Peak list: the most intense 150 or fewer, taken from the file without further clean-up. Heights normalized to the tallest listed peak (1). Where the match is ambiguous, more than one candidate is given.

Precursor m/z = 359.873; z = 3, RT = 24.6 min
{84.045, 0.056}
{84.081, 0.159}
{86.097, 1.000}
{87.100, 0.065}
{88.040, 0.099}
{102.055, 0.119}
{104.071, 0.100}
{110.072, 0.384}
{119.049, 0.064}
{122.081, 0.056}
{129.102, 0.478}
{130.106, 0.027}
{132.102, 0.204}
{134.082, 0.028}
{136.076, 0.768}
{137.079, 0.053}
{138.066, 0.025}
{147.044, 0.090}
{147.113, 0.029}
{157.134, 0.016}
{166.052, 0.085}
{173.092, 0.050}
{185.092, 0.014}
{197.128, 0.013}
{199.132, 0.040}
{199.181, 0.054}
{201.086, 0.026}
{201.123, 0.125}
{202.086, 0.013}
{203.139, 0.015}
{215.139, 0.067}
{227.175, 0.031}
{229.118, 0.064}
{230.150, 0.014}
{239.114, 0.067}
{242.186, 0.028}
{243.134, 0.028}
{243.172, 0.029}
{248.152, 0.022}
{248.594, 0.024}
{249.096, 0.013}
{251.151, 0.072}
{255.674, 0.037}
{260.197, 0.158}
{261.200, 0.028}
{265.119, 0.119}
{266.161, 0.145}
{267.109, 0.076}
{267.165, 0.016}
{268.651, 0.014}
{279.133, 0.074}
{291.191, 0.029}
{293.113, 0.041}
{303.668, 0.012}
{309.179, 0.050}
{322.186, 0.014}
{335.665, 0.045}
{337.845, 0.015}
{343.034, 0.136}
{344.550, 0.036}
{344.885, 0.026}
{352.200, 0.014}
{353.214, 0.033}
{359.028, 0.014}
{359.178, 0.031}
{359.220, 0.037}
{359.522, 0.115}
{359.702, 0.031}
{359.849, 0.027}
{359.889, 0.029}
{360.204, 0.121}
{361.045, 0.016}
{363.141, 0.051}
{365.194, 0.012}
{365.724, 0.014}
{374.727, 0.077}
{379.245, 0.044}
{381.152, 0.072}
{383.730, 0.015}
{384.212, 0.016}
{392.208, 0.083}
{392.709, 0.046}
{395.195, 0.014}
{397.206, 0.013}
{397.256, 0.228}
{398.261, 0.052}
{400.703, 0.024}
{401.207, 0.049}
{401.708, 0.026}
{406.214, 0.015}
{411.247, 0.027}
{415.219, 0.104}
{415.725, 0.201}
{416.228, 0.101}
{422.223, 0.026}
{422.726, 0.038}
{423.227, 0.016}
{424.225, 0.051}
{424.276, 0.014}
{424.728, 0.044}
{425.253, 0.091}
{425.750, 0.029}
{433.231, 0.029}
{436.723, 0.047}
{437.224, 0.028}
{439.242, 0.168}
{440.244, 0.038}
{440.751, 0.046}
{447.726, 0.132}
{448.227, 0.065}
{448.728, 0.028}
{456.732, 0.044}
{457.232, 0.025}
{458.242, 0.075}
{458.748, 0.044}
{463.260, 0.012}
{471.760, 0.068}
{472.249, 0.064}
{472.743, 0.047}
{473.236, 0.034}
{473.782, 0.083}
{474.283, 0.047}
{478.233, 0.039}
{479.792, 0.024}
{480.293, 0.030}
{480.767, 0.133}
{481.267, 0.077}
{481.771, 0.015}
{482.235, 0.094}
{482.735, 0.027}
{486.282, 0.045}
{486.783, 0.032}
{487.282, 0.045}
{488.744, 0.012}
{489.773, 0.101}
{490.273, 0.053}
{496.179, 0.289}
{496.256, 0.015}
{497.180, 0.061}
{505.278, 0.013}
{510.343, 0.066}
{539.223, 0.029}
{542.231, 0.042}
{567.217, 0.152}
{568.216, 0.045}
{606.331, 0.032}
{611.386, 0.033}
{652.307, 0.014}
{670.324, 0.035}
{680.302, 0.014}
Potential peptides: {"VETHTIHKI": "firm"}
PTMs: none | Chemical formula: C48H80N14O14 | Monoisotopic mass: 1076.5978 Da | Share of listed intensity explained: 34% | Bond coverage: 8 of 8 | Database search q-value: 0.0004 | Protein match: Glucocorticoid modulatory element-binding protein 1 (GMEB1, Q9Y692) | Organism: Homo sapiens | Order not fixed by the main ion series: none
Identified fragments: imm L/I at 86.097 | imm H at 110.072 | y(3) at 397.256 | y(1) at 132.102 | imm K-NH3 at 84.081 | y(2) at 260.197 | y(8)-H2O^2 at 480.767 | a(2) at 201.123 | imm E at 102.055 | y(8)^2 at 489.773 | y(7)^2 at 425.253 | y(8)-H2O^2 M+1 at 481.267 | y(6)^2 at 374.727 | y(4) at 510.343 | imm L/I M+1 at 87.100 | b(2) at 229.118 | imm E-H2O at 84.045 | y(8)^2 M+1 at 490.273 | y(3) M+1 at 398.261 | y(3)-H2O at 379.245 | y(3)^2 at 199.132 | y(4)^2 at 255.674 | y(5) at 611.386 | internal TIHK at 480.293 | y(7)^2 M+1 at 425.750 | y(2)-NH3 at 243.172 | y(2)-H2O at 242.186 | y(2) M+1 at 261.200 | b(7)-H2O^2 at 400.703 | y(8)-H2O^2 M+2 at 481.771 | internal HTI at 352.200 | y(6)-H2O^2 at 365.724

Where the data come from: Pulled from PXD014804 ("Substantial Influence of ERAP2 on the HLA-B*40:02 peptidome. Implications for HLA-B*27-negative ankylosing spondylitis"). Species sampled: Homo sapiens. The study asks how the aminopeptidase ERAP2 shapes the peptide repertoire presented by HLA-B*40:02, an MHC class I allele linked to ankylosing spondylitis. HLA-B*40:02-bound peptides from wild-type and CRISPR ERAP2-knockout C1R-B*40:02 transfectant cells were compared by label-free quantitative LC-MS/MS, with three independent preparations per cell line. Sample conditions: strain: HMy2.C1R transfected with HLA-B*40:02; material: B lymphoblastoid cells; extract: HLA class I-bound peptides (W6/32 immunoaffinity, acid elution). Note that the peptides were measured with no protease digestion. Instrument: Q Exactive; fragmentation: HCD.